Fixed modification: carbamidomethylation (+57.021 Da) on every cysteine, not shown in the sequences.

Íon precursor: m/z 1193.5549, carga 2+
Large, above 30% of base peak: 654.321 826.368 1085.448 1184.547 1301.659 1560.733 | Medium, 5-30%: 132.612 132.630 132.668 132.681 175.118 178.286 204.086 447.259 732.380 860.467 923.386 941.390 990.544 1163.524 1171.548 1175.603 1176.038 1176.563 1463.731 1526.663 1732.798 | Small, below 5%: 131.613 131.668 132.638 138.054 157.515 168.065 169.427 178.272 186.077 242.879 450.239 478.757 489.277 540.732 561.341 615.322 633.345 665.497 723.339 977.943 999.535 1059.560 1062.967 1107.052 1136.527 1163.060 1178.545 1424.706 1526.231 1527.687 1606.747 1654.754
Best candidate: GGGLFGSRKPAASDSGN(deam)GDTYQSR
Chance of being right: 90%
Modifications: deamidation on N17; Molecular formula: C98H152N32O38; Error: +0.3 ppm; Intensity explained: 65%; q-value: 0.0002; Species: Mus musculus
Fragment annotation:
- y1, 175.118
- y5, 654.321
- b8, 732.380
- y7, 826.368
- b9, 860.467
- y8-H2O, 923.386
- y8, 941.390
- y19++, 977.943
- b22++, 1062.967
- y10, 1085.448
- y22++, 1136.527
- precursor-H2O++, 1184.547
- b14, 1301.659
- y15, 1526.663
- b17, 1560.733
- y16, 1654.754
- b19, 1732.798

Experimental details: Sample from Mus musculus. Proteins were cut into peptides with trypsin. The spectra come from LTQ Orbitrap Elite, and fragmentation was by HCD.